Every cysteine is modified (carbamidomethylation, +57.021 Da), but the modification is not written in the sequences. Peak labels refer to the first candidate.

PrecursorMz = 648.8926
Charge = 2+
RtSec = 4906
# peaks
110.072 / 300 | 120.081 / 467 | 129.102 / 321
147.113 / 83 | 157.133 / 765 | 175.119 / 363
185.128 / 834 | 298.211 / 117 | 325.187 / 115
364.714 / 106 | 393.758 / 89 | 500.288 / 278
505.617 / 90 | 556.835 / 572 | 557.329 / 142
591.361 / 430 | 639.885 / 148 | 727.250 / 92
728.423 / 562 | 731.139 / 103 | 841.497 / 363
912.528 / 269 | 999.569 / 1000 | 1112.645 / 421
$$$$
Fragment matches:
- y1, 175.12
- y4, 591.36
- y5, 728.42
- y5 2+, 364.71
- y6, 841.50
- y7, 912.53
- y8, 999.57
- y8 2+, 500.29
- y9, 1112.65
- y9 2+, 556.84
- b2, 185.13
- b3, 298.21
- a2, 157.13
- precursor-H2O 2+, 639.89
- Imm-H, 110.07
Call: ALLSALHW(kyn)LLR [fairly high, 85%]
Modified residues: oxidation to kynurenine on W8
Error: -0.6 ppm
Bonds covered: 7 of 10
Taxon: Mus musculus
Precursor neutral mass: 1295.771 Da

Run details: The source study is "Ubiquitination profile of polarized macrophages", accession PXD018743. Sampled organism(s): Mus musculus. The study profiles protein ubiquitination in mouse macrophages polarized by different stimuli. Macrophages treated with PBS (control), LPS (pro-inflammatory) or IL-4 (alternative stimulation) were subjected to ubiquitin-remnant (K-ε-GG) peptide enrichment and label-free LC-MS/MS, one run per condition. Recorded for this sample: material: macrophages; treatment: lipopolysaccharide; extract: K-ε-GG ubiquitin remnant peptide enrichment. Proteolysis was carried out with trypsin. Note that the data were acquired on Q Exactive with HCD fragmentation.